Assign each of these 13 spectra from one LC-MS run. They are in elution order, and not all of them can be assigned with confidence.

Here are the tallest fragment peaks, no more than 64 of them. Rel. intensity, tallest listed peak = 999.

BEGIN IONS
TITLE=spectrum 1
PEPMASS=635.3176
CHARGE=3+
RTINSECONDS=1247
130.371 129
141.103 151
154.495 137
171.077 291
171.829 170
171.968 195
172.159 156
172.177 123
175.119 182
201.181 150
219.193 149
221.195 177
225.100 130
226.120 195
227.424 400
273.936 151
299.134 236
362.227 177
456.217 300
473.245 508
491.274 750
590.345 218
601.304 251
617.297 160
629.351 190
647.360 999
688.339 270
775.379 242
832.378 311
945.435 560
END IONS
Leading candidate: [iTRAQ8plex]-GEVGPAGSP[Oxidation]GSSGAP[Oxidation]GQR [favoured, 75%]
Identified fragments: P[Oxidation]G internal at 171.077, y1 at 175.119, GPA internal at 226.120, P[Oxidation]GQ internal at 299.134, b1 at 362.227, y4-NH3 at 456.217, y4 at 473.245, b2 at 491.274, b3 at 590.345, y6 at 601.304, b4-H2O at 629.351, b4 at 647.360, y7 at 688.339, y8 at 775.379, y9 at 832.378, y10 at 945.435

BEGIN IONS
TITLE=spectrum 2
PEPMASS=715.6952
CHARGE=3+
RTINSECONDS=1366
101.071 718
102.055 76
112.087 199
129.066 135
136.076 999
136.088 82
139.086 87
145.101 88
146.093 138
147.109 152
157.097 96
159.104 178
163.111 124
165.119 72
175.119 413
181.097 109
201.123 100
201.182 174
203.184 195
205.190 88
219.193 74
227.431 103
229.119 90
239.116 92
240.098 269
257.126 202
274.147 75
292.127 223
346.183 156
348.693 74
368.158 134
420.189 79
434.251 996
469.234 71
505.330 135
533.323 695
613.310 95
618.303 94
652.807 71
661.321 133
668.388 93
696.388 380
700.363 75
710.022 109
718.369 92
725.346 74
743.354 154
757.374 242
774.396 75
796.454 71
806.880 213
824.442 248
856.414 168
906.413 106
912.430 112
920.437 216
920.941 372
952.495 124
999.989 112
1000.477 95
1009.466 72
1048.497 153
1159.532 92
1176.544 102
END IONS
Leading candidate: [iTRAQ8plex]-EVYQQQQYGSGGR[Methyl]GNR [probable, 85%]
Identified fragments: Q immonium at 101.071, E immonium at 102.055, R-NH3 immonium at 112.087, Y immonium at 136.076, y1 at 175.119, QQ internal at 257.126, YQ internal at 292.127, y3 at 346.183, YQQ internal at 420.189, b1 at 434.251, y9++ at 469.234, a2 at 505.330, b2 at 533.323, y6-NH3 at 613.310, y12-NH3++ at 652.807, y12++ at 661.321, a3 at 668.388, b3 at 696.388, prec-NH3+++ at 710.022, y13++ at 725.346, y8-NH3 at 757.374, y8 at 774.396, a4 at 796.454, y14++ at 806.880, b4 at 824.442, y15++ at 856.414, y9-NH3 at 920.437, b5 at 952.495, y10-NH3 at 1048.497, y11-NH3 at 1176.544

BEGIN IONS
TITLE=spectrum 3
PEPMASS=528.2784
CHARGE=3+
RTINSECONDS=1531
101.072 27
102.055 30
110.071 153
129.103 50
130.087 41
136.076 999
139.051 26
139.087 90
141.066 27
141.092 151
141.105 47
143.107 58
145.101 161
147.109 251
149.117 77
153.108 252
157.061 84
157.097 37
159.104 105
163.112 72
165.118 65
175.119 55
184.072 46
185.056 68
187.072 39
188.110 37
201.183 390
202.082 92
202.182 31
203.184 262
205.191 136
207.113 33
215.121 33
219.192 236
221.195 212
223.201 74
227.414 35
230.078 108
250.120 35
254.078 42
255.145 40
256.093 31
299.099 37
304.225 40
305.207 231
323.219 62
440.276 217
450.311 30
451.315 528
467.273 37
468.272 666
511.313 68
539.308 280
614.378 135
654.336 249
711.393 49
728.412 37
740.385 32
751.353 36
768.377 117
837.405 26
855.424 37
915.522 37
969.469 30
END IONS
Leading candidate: [iTRAQ8plex]-YAN[Deamidated]NSNYK[iTRAQ8plex] [probable, 95%]
Identified fragments: Y immonium at 136.076, NS-H2O internal at 184.072, AN[Deamidated] internal at 187.072, NS internal at 202.082, N[Deamidated]N internal at 230.078, a1 at 440.276, y1 at 451.315, b1 at 468.272, a2 at 511.313, b2 at 539.308, y2 at 614.378, b3 at 654.336, y3-NH3 at 711.393, y3 at 728.412, a4 at 740.385, b4-NH3 at 751.353, b4 at 768.377, b5-H2O at 837.405

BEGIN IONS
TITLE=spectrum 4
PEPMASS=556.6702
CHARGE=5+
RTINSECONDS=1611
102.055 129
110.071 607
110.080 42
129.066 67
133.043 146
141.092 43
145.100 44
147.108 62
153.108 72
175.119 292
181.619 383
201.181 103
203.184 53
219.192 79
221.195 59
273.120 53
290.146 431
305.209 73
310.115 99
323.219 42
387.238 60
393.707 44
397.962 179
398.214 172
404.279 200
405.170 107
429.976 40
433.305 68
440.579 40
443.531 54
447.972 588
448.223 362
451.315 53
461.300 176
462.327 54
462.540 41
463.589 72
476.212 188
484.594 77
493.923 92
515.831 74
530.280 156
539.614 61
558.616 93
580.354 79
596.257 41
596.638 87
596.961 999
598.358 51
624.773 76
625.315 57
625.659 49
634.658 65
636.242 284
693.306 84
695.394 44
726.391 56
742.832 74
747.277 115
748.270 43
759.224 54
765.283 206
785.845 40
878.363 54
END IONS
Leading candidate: [iTRAQ8plex]-VH[Carbamidomethyl]K[iTRAQ8plex]EC[Carbamidomethyl]C[Carbamidomethyl]HGDLLEC[Carbamidomethyl]ADDR [favoured, 70%]
Identified fragments: E immonium at 102.055, H immonium at 110.071, C(cam) immonium at 133.043, y1 at 175.119, y2-NH3 at 273.120, y2 at 290.146, whole tag at 305.209, y5-NH3++ at 310.115, b4+++ at 387.238, b1 at 404.279, y3 at 405.170, b5+++ at 440.579, y4 at 476.212, b6+++ at 493.923, b3++ at 515.831, b7+++ at 539.614, b8+++ at 558.616, b4++ at 580.354, b9+++ at 596.961, b2 at 598.358, b10+++ at 634.658, y5 at 636.242, y6-H2O at 747.277, y6-NH3 at 748.270, y6 at 765.283, y7 at 878.363

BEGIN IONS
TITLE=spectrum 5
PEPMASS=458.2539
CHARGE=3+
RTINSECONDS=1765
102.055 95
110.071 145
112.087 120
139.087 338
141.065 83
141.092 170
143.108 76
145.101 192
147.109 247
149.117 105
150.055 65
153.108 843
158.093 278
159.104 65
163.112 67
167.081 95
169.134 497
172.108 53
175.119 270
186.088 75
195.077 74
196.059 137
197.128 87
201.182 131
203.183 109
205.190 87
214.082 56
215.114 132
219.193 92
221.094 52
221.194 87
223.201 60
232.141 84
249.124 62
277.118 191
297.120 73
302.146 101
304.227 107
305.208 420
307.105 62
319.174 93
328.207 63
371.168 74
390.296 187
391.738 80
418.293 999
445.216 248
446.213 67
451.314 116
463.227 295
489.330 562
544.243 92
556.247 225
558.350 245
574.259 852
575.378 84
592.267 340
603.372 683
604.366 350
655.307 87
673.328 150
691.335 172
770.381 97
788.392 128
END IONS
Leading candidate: no peptide assigned

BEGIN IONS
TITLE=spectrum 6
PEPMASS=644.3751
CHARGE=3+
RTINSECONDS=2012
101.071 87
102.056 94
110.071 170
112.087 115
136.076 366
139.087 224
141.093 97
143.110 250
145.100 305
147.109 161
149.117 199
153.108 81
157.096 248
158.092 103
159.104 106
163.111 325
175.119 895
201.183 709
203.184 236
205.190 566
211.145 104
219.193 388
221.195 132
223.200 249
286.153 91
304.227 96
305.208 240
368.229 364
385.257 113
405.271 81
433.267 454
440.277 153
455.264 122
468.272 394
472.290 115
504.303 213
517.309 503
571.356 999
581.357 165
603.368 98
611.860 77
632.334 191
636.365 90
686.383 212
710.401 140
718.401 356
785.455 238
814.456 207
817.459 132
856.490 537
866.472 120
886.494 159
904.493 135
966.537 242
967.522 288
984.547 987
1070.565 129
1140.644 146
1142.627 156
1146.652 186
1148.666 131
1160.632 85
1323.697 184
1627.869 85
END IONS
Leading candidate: [iTRAQ8plex]-AGTVRRQAVDVSPLR at M+2 [favoured, 70%]; else [iTRAQ8plex]-AGTVRRQ[Deamidated]AVDVSPLR at M+1 [outside chance, 15%]
Identified fragments, assuming the first: Q immonium at 101.071, R-NH3 immonium at 112.087, y1-NH3 at 158.092, y1 at 175.119, y3-NH3 at 368.229, y3 at 385.257, a2 at 405.271, b2 at 433.267, y4-NH3 at 455.264, y4 at 472.290, y5 at 571.356, y6 at 686.383, y7 at 785.455, y8 at 856.490, y9-H2O at 966.537, y9-NH3 at 967.522, y9 at 984.547, y10 at 1140.644

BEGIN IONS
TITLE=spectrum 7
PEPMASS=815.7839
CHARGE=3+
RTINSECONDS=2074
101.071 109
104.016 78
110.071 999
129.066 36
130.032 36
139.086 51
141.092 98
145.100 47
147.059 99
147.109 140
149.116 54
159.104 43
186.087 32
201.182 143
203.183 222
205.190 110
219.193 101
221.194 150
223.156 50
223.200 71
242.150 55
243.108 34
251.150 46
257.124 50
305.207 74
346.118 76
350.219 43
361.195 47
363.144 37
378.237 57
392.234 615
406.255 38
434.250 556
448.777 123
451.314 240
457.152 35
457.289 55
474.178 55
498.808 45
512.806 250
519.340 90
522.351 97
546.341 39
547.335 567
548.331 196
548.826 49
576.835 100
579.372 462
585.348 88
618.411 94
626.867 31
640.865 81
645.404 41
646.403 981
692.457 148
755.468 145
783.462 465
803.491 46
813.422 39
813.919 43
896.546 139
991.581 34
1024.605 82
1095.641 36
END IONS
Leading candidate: [iTRAQ8plex]-EIVHIQAGQC[Propionamide]GNQIGAK[iTRAQ8plex] [uncertain, 45%]; else [iTRAQ8plex]-EIVHLQAGQC[Propionamide]GNQIGAK[iTRAQ8plex] [uncertain, 45%]
Identified fragments, assuming the first: Q immonium at 101.071, H immonium at 110.071, AG internal at 129.066, GQ internal at 186.087, HI-CO internal at 223.156, IQ internal at 242.150, NQ internal at 243.108, HI internal at 251.150, QAG internal at 257.124, C[Propionamide]GN internal at 346.118, IVH internal at 350.219, b4++ at 392.234, a1 at 406.255, b1 at 434.250, b5++ at 448.777, y1 at 451.314, b6++ at 512.806, a2 at 519.340, y2 at 522.351, b2 at 547.335, b7++ at 548.331, b8++ at 576.835, y3 at 579.372, a3 at 618.411, b9++ at 640.865, b3 at 646.403, y4 at 692.457, a4 at 755.468, b4 at 783.462, y5-NH3 at 803.491, b12++ at 813.422, b12++ M+1 at 813.919, b5 at 896.546, y7 at 991.581, b6 at 1024.605, b7 at 1095.641

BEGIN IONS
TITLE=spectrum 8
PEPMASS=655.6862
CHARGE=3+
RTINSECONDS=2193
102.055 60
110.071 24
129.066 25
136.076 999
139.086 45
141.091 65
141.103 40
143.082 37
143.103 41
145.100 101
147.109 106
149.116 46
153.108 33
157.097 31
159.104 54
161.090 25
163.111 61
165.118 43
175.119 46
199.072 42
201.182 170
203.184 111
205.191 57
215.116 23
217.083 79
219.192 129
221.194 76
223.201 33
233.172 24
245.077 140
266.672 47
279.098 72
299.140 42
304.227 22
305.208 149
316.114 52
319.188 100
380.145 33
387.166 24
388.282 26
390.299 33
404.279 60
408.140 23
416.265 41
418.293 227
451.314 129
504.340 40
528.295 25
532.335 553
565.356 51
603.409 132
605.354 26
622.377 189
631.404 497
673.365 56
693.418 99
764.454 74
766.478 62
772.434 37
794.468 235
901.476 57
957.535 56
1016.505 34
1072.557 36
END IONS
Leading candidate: [iTRAQ8plex]-INVYYN[Deamidated]EAAGNK[iTRAQ8plex] [secure, 98%]
Identified fragments: E immonium at 102.055, AG internal at 129.066, Y immonium at 136.076, AA internal at 143.082, N[Deamidated]E-CO internal at 217.083, N[Deamidated]E internal at 245.077, YN[Deamidated] internal at 279.098, whole tag at 305.208, N[Deamidated]EA internal at 316.114, a1 at 390.299, YN[Deamidated]E internal at 408.140, b1 at 418.293, y1 at 451.314, a2 at 504.340, b2 at 532.335, y2 at 565.356, a3 at 603.409, y3-NH3 at 605.354, y3 at 622.377, b3 at 631.404, y4 at 693.418, y5 at 764.454, b4 at 794.468, b5 at 957.535, b6 at 1072.557

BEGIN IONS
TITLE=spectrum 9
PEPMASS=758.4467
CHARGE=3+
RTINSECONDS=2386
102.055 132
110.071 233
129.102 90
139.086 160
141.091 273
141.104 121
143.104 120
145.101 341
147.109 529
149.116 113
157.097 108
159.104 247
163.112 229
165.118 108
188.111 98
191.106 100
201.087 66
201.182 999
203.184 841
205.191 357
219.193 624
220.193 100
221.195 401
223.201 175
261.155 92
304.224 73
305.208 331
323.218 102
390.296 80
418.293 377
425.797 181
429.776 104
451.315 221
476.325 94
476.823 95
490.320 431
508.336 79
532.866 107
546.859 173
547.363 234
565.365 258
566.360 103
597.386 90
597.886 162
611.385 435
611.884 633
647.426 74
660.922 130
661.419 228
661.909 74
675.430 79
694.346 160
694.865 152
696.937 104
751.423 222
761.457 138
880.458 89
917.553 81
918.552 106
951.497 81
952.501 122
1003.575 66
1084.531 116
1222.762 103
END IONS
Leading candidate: [iTRAQ8plex]-LK[iTRAQ8plex]ELEVAEGEGGK[iTRAQ8plex] at M+2 [secure, 99%]
Identified fragments: E immonium at 102.055, whole tag at 305.208, a1 at 390.296, b1 at 418.293, b2++ at 425.797, y1 at 451.315, b3++ at 490.320, y2 at 508.336, b4++ at 546.859, b4++ M+1 at 547.363, y3 at 565.365, b5++ at 611.385, b5++ M+1 at 611.884, b6++ at 660.922, b6++ M+1 at 661.419, K[iTRAQ8plex]EL internal at 675.430, y5 at 751.423, y6 at 880.458, y7 at 951.497, y7 M+1 at 952.501

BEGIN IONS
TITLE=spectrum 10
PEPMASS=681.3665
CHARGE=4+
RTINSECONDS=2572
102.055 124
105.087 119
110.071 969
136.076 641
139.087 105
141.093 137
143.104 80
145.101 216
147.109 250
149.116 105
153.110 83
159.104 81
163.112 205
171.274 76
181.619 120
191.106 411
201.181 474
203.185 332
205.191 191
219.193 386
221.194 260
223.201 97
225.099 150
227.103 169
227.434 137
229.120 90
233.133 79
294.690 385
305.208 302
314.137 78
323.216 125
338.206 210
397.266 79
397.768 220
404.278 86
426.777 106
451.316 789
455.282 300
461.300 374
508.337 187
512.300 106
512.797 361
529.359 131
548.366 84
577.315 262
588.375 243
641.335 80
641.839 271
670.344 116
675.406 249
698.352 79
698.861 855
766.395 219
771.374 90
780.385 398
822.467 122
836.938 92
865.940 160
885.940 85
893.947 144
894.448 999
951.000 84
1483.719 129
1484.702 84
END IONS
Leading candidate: [iTRAQ8plex]-K[iTRAQ8plex]D[Carbamidomethyl]DEENYLDLFSHK[iTRAQ8plex] [favoured, 65%]; else [iTRAQ8plex]-K[iTRAQ8plex]DD[Carbamidomethyl]EENYLDLFSHK[iTRAQ8plex] [outside chance, 10%]
Identified fragments, assuming the first: E immonium at 102.055, H immonium at 110.071, Y immonium at 136.076, SH internal at 225.099, y2++ at 294.690, y3++ at 338.206, y1 at 451.316, b2++ at 455.282, b3++ at 512.797, b4++ at 577.315, y2 at 588.375, b5++ at 641.839, y3 at 675.406, b6++ at 698.861, b7-H2O++ at 771.374, b7++ at 780.385, y4 at 822.467, b8++ at 836.938, b9-NH3++ at 885.940, b9++ at 894.448, b10++ at 951.000

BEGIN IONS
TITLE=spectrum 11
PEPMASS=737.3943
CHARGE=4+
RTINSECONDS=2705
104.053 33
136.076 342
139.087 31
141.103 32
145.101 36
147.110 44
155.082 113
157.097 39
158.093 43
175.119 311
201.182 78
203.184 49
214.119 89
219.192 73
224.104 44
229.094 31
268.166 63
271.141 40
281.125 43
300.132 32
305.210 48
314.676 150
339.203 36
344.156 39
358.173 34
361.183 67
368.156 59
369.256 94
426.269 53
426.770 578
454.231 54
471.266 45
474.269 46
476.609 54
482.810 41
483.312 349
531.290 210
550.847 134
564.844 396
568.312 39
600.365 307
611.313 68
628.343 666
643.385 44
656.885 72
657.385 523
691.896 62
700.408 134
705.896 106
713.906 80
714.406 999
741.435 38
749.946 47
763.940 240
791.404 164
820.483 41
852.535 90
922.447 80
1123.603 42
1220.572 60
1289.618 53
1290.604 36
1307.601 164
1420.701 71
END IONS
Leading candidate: [iTRAQ8plex]-K[iTRAQ8plex]DLYANNVLSGGT[Dehydrated]TMYPGIADR [uncertain, 40%]; else [iTRAQ8plex]-K[iTRAQ8plex]DLYANNVLSGGTT[Dehydrated]MYPGIADR [uncertain, 40%]
Identified fragments, assuming the first: M immonium at 104.053, Y immonium at 136.076, PG internal at 155.082, y1-NH3 at 158.093, y1 at 175.119, NV internal at 214.119, NN internal at 229.094, PGI internal at 268.166, ANN internal at 300.132, whole tag at 305.210, y6++ at 314.676, PGIA internal at 339.203, y3-NH3 at 344.156, y3 at 361.183, b1++ at 369.256, b2++ at 426.770, PGIAD internal at 454.231, y4 at 474.269, b3++ at 483.312, y5 at 531.290, b4++ at 564.844, b5++ at 600.365, y6-NH3 at 611.313, y6 at 628.343, b6++ at 657.385, b7-NH3++ at 705.896, b7++ at 714.406, b8++ at 763.940, y7 at 791.404, b9++ at 820.483, b2 at 852.535, y8 at 922.447, y12 at 1220.572, y13-H2O at 1289.618, y13-NH3 at 1290.604, y13 at 1307.601, y14 at 1420.701

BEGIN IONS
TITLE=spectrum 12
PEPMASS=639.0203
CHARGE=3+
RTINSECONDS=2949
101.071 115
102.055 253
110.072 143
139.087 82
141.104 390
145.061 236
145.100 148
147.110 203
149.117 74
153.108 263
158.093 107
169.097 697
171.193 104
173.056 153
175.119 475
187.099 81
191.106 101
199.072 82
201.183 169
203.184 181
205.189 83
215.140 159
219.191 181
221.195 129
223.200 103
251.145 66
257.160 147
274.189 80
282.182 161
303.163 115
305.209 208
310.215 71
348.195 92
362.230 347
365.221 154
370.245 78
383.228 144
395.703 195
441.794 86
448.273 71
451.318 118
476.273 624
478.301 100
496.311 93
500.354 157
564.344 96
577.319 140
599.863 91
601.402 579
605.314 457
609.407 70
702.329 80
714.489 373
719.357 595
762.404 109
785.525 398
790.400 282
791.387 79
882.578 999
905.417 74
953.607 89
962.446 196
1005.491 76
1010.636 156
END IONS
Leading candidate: [iTRAQ8plex]-GNENAN[Deamidated]GAPAITLLVR [probable, 90%]
Identified fragments: E immonium at 102.055, AP-CO internal at 141.104, N[Deamidated]G-CO internal at 145.061, y1-NH3 at 158.093, AP internal at 169.097, N[Deamidated]G internal at 173.056, y1 at 175.119, IT internal at 215.140, y2-NH3 at 257.160, y2 at 274.189, PAI internal at 282.182, whole tag at 305.209, b1 at 362.230, y3-NH3 at 370.245, PAIT internal at 383.228, y8++ at 441.794, a2 at 448.273, b2 at 476.273, PAITL internal at 496.311, y4 at 500.354, a3 at 577.319, y5 at 601.402, b3 at 605.314, b4-NH3 at 702.329, y6 at 714.489, b4 at 719.357, a5 at 762.404, y7 at 785.525, b5 at 790.400, y8 at 882.578, b6 at 905.417, y9 at 953.607, b7 at 962.446, y10 at 1010.636

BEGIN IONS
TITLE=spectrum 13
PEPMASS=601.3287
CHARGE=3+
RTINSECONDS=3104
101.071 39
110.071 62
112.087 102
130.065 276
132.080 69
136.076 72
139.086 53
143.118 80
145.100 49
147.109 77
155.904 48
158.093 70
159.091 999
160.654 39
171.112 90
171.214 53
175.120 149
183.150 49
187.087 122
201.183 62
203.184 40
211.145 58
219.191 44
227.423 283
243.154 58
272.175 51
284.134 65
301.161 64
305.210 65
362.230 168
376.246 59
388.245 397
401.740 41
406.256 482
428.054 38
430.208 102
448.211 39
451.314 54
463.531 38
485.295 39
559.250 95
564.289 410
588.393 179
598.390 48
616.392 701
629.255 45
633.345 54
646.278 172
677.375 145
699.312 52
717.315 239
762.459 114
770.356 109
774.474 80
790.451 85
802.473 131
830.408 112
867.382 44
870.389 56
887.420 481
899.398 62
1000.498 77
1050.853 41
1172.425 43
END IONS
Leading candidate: [iTRAQ8plex]-TPLWIGLASEEGS[Dehydrated]R [probable, 85%]
Identified fragments: R-NH3 immonium at 112.087, IG-CO internal at 143.118, y1-NH3 at 158.093, W immonium at 159.091, IG internal at 171.112, y1 at 175.120, PL-CO internal at 183.150, PL internal at 211.145, y3-NH3 at 284.134, y3 at 301.161, whole tag at 305.210, b1 at 406.256, y4 at 430.208, b2-H2O at 485.295, y5 at 559.250, a3 at 588.393, b3-H2O at 598.390, b3 at 616.392, y6-NH3 at 629.255, y6 at 646.278, y7-H2O at 699.312, y7 at 717.315, b4 at 802.473, y8 at 830.408, y9-NH3 at 870.389, y9 at 887.420, y10 at 1000.498

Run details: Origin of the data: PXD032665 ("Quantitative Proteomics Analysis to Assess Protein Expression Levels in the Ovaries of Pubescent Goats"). The sample was taken from Capra hircus. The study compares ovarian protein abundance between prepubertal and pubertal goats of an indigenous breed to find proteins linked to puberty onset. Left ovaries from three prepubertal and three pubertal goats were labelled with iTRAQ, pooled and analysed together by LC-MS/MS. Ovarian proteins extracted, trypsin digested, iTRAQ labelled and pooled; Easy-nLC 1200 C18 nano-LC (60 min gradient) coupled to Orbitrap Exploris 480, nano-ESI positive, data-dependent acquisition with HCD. The peptides come from proteins digested with trypsin.